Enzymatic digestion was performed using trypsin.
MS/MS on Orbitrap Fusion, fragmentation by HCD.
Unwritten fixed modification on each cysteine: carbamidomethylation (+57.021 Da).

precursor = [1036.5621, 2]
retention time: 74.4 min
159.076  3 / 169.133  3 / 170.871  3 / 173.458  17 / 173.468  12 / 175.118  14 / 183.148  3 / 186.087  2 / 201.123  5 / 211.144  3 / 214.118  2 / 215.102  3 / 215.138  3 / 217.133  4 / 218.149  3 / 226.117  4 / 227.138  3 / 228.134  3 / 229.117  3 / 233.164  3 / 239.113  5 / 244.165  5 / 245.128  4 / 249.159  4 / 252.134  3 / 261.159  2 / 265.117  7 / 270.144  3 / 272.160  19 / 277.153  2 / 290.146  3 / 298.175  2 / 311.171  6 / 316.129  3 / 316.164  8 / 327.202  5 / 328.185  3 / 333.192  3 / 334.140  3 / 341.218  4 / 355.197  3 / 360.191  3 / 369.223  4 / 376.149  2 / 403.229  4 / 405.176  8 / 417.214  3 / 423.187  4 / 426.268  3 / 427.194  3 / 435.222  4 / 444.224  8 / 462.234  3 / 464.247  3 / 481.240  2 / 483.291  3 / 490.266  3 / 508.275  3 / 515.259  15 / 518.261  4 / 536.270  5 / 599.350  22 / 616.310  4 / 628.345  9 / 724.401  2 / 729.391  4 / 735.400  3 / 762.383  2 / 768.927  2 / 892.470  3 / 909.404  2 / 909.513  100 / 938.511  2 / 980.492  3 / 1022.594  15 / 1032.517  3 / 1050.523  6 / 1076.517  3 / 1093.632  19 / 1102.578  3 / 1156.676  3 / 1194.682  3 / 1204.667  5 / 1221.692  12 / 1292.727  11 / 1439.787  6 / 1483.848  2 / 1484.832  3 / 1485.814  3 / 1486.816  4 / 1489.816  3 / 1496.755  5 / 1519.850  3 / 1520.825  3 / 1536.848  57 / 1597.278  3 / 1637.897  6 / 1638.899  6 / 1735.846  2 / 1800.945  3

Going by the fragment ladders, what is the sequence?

The precursor's neutral mass is 2071.110 Da, given m/z 1036.5621 and charge 2+.

Start at 19.018 (water plus a proton) and follow the y series from the C-terminus:
y1 175.118: +156.100 = R
y2 290.146: +115.028 = D
y3 403.229: +113.083 = L/I
y5 599.350: +196.121 = a gap that fits P + V (order open)
y? 909.513: +310.163 = a stretch that the mass alone does not identify
y? 1022.594: +113.081 = L/I
y? 1093.632: +71.038 = A
y? 1221.692: +128.060 = Q
y? 1292.727: +71.035 = A
y? 1439.787: +147.060 = F
y? 1536.848: +97.061 = P
y? 1637.897: +101.049 = T
y? 1800.945: +163.048 = Y
MH+ exceeds the last y ion by 271.17, corresponding to a stretch that the mass alone does not identify

From a start of one proton (1.007), the b ions read from the N-terminal end:
b2 159.076: +158.069 = a gap that fits A + S, or G + T (order open)
b3 272.160: +113.084 = L/I
b4 435.222: +163.062 = Y
b5 536.270: +101.048 = T
b? 1050.523: +514.253 = a stretch that the mass alone does not identify

Result: [158.069]LYTPFAQAL[310.163][196.121]LDR, incomplete where a mass is shown. Leu and Ile weigh the same, so both are written L.

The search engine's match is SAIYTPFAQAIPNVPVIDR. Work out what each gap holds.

The gap of 158.069 is SA, calculated 158.069.
The gap of 310.163 is PNV, calculated 310.164.
The gap of 196.121 is PV, calculated 196.121.
Peptide mass: 2071.110 Da (calculated).

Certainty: 99%
Interpreted peaks:
m/z 175.118: y1
m/z 290.146: y2
m/z 403.229: y3
m/z 599.350: y5
m/z 909.513: y8
m/z 1022.594: y9
m/z 1093.632: y10
m/z 1221.692: y11
m/z 1292.727: y12
m/z 1439.787: y13
m/z 1536.848: y14
m/z 768.927: y14 2+
m/z 1637.897: y15
m/z 1800.945: y16
m/z 159.076: b2
m/z 272.160: b3
m/z 435.222: b4
m/z 536.270: b5
m/z 1050.523: b10
m/z 1204.667: y11-NH3
m/z 892.470: y16-NH3 2+
m/z 417.214: b4-H2O
m/z 518.261: b5-H2O
m/z 762.383: b7-H2O
m/z 1032.517: b10-H2O
m/z 244.165: a3
m/z 508.275: a5
m/z 183.148: int IP-CO
m/z 201.123: int ID-CO
m/z 211.144: int IP
m/z 214.118: int NV
m/z 217.133: int PF-CO
m/z 229.117: int ID
m/z 245.128: int PF
m/z 249.159: int IY-CO
m/z 265.117: int YT
m/z 277.153: int IY
m/z 311.171: int PNV
m/z 316.164: int PFA
m/z 328.185: int VID
m/z 444.224: int PFAQ
m/z 515.259: int PFAQA
m/z 628.345: int PFAQAI
m/z 1638.899: y15 M+1